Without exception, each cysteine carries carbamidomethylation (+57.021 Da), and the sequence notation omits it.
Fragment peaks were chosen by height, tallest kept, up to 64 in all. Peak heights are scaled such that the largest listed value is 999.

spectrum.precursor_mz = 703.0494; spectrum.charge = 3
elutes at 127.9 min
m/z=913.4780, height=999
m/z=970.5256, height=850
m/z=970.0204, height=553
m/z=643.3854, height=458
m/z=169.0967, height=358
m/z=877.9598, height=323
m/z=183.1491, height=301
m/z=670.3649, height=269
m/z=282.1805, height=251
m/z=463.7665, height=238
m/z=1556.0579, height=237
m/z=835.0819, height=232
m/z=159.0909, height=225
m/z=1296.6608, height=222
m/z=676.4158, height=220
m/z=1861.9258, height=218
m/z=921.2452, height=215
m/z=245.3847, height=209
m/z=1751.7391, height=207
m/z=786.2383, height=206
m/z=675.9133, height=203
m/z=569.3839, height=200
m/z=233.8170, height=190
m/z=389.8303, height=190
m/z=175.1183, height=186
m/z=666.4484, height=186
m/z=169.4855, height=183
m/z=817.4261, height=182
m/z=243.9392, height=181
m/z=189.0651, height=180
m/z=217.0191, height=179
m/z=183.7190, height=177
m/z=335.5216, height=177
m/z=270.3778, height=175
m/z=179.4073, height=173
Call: APLACEDLLRPLDQLNLR (probable)
Modified residues: only the fixed ones
Formula: C91H155N27O28S
Calculated mass: 2106.1256 Da
Intensity explained: 46%
Protein's organism: Sparus aurata
Observed mass: 2106.126 Da
Stretches of unproven order: A1-P2, C5-D7, L8-D13, Q14-L17
Matched peaks: 175.1183 [y(1)] | 643.3854 [y(5)] | 675.9133 [y(11)^2+] | 877.9598 [y(14)^2+] | 913.4780 [y(15)^2+] | 970.0204 [y(16)^2+] | 169.0967 [b(2)] | 282.1805 [b(3)] | 676.4158 [y(11)^2+ 13C] | 970.5256 [y(16)^2+ 13C]

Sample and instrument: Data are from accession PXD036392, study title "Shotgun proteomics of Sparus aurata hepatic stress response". Species of origin: Sparus aurata. Label-free shotgun proteomics of gilthead seabream liver to characterise the hepatic stress response. Three separate trials (overcrowding, repeated net handling with air exposure, and hypoxia) each compared a control group with a challenged group in triplicate tanks, with two fish sampled per tank. Experimental condition: material: liver; trial: net handling; time: 45 days. Protease: trypsin. MS used: Q Exactive.